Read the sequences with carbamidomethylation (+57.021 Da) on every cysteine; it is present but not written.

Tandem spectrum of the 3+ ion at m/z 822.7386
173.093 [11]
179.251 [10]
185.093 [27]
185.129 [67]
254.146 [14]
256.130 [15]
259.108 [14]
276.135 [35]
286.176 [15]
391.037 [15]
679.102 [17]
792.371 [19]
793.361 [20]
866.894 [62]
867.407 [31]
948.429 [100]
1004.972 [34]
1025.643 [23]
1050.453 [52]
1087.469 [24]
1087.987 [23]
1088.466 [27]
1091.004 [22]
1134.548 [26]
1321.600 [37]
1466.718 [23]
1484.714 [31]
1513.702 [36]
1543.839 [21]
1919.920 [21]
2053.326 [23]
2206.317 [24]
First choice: LATTALYFTYSALEEEMDRNK
ID confidence: 90%
PTMs: none | Molecular formula: C109H168N26O37S | Monoisotopic mass: 2465.1784 Da | Precursor error: +6.3 ppm | Bond coverage: 9 of 20 | Protein's organism: Mus musculus
Annotation: 173.093 int. AT, 185.129 b2+, 286.176 b3+, 792.371 y6+, 793.361 y13++, 866.894 y14++, 948.429 y15++, 1004.972 y16++, 1050.453 y8+, 1091.004 y18++, 1321.600 y11+

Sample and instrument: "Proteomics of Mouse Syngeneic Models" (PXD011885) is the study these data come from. The origin of the sample is Mus musculus. Sample details: strain: F9; tumor type: teratocarcinoma; extract: membrane-enriched fraction. Cleaved with trypsin. Acquisition: HCD on Q Exactive.